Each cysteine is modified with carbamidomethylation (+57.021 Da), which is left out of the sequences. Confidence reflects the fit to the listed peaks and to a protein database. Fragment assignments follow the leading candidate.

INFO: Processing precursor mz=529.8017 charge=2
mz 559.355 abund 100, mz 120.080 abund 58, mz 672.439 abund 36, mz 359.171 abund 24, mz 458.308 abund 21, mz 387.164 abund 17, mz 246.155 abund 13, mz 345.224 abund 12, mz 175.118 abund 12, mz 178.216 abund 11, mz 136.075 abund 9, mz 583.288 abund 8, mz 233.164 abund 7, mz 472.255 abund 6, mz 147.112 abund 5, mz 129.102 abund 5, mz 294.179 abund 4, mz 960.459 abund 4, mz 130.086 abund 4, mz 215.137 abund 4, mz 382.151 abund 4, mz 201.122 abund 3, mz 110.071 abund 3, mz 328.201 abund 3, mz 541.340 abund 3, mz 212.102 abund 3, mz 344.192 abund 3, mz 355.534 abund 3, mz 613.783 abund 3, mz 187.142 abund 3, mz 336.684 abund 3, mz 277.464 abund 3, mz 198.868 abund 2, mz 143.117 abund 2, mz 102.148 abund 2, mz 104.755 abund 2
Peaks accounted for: y_1 +R (175.118), y_2 +A (246.155), y_3 +V (345.224), y_4 +L (458.308), y_5 +T (559.355), y_6 +I (672.439), b_4 (387.164), y_3-NH3 (328.201), y_5-H2O (541.340), b_6-H2O (583.288), a_3 (212.102), a_4 (359.171), int. IT-CO (187.142), int. IT (215.137), imm(F) (120.080)
First choice: (pyro)-QGAFITLVAR
ID confidence: very high
Formula: C49H79N13O13 | Theoretical neutral mass: 1057.5920 Da | Matched intensity: 79% | Backbone bonds with an ion: 6 of 9 | Species: Homo sapiens | Precursor neutral mass: 1057.589 Da

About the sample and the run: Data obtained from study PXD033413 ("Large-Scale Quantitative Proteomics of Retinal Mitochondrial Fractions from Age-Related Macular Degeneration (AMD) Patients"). Sample source (organism): Homo sapiens. Sample conditions: material: retinal pigment epithelium, organelle-enriched fraction; clinical group: early AMD (Minnesota Grading System stage 2). Proteolytic enzyme: trypsin. Which instrument? Orbitrap Fusion Lumos.